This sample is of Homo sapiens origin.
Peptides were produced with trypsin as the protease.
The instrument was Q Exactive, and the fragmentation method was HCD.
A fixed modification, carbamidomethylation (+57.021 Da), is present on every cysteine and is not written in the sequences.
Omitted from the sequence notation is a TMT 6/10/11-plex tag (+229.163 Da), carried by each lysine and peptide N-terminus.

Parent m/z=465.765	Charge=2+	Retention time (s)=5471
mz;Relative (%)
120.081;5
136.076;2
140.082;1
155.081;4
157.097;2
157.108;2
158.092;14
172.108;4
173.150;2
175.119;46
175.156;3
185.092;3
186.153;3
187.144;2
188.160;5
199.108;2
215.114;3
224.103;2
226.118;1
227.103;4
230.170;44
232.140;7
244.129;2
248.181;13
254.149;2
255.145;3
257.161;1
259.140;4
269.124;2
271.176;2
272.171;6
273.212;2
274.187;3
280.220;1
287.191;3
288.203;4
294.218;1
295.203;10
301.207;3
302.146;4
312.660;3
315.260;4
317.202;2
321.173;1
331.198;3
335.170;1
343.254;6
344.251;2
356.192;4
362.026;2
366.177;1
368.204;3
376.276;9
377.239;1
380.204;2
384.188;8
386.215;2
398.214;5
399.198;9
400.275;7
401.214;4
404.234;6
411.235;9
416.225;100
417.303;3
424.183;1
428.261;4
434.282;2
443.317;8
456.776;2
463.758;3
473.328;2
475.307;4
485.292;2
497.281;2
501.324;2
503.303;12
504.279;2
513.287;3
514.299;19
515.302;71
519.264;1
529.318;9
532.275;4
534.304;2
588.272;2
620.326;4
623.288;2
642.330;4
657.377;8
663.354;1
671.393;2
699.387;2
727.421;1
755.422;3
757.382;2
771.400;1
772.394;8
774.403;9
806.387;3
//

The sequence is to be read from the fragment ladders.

The neutral mass calculated from the precursor m/z 465.765 and charge 2+ is 929.515 Da.

Series: y; read from: C-terminus; start: water plus a proton (19.018):
y1 175.119: +156.101 = R
y2 232.140: +57.021 = G
y4 416.225: +184.085 = a gap consistent with P + S
y6 588.272: +172.047 = a gap consistent with D + G
Last y -> MH+ (whole peptide): 342.25 = L/I with the terminal +229.16

b ladder, starting at 1.007 for a proton, read from the N-terminus:
b1 343.254: +342.247 = L/I with the terminal +229.16
b2 400.275: +57.021 = G
b3 515.302: +115.027 = D
b5 699.387: +184.085 = a gap consistent with P + S
From the last b ion up to MH+ less water: 213.13 = a gap consistent with G + R, or N + V

These singly charged ions give only part of the sequence: LGD<184.085>GR. I and L are not distinguished.

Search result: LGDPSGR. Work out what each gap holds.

- PS: calculated 184.085, observed 184.085
The whole peptide comes to 929.513 Da, against 929.515 measured.

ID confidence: 85%
Peak labels: int PS-CO 157.097, y1-H2O 157.108, y1-NH3 158.092, y1 175.119, int PS 185.092, y2-NH3 215.114, tag ion 230.170, y2 232.140, y3-NH3 302.146, a1 315.260, b1 343.254, y4-H2O 398.214, y4-NH3 399.198, b2 400.275, y4 416.225, b3 515.302, y6 588.272, a5 671.393, b5 699.387